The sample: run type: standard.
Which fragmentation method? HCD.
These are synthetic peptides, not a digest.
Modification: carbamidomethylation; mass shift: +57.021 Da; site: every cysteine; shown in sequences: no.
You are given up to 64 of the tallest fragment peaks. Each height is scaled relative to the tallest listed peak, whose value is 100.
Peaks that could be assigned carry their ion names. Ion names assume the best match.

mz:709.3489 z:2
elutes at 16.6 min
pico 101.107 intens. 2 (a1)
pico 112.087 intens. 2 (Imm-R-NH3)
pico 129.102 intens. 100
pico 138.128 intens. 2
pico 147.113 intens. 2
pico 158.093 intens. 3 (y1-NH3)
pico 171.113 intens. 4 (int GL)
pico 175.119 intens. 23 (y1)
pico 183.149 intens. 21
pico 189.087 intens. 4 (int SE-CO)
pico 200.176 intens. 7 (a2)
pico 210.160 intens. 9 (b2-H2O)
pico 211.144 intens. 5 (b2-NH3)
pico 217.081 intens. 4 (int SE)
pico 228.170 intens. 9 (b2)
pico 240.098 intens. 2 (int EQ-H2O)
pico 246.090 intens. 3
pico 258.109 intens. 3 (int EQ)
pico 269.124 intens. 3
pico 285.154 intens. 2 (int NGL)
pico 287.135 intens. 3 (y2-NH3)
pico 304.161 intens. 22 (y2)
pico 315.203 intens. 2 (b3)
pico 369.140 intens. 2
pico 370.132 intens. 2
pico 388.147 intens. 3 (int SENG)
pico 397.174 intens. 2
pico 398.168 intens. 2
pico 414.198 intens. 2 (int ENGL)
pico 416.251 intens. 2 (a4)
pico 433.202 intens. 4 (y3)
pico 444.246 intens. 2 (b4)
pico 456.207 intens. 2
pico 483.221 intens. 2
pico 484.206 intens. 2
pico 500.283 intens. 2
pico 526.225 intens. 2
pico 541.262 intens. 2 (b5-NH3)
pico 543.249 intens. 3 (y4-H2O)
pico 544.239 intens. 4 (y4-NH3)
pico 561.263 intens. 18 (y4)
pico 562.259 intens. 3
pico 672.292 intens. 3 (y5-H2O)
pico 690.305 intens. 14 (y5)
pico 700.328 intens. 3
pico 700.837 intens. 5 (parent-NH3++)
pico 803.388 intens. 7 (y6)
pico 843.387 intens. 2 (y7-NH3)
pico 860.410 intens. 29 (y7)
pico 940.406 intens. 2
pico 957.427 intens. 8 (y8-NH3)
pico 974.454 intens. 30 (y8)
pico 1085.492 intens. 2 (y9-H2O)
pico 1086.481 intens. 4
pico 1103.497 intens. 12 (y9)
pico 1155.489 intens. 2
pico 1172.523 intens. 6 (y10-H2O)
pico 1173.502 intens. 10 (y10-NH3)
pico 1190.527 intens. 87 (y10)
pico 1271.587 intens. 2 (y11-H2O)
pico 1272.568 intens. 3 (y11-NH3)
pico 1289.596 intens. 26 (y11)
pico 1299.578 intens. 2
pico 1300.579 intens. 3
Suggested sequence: KVSENGLEQEER
Reliability: 99%
Modified residues: none; Molecular formula: C57H96N18O24; Calculated mass: 1416.6845 Da; Measured neutral mass: 1416.683 Da